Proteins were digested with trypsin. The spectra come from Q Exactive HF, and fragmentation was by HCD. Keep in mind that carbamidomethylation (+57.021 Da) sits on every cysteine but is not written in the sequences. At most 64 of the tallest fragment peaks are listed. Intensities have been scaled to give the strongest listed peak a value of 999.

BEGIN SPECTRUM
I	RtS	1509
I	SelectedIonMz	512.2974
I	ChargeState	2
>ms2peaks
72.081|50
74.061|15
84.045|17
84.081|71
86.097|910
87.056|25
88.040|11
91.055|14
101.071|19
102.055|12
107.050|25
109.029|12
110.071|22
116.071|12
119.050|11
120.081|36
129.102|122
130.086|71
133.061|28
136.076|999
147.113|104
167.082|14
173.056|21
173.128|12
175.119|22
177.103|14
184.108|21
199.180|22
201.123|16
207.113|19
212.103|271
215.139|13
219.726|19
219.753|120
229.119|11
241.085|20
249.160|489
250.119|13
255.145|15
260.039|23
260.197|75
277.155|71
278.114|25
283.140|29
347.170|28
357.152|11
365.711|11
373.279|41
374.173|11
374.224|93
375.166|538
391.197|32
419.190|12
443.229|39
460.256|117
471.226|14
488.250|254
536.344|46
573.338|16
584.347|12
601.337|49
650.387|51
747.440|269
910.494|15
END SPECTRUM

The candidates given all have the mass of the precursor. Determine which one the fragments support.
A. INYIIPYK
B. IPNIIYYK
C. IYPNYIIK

C, sequence IYPNYIIK.

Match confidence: 99%
Explained peaks:
136.08: immonium Y
86.10: immonium L/I
375.17: int. YPN
249.16: a2
212.10: int. PN
747.44: y6
488.25: b4
129.10: y1-H2O
460.26: a4
147.11: y1
374.22: y6++
260.20: y2
130.09: y1-NH3
277.16: b2
84.08: immonium K-NH3
650.39: y5
601.34: int. PNYII
536.34: y4
373.28: y3
391.20: int. NYI
278.11: int. NY
87.06: immonium N
184.11: int. PN-CO
471.23: b4-NH3
250.12: int. NY-CO
365.71: y6-NH3++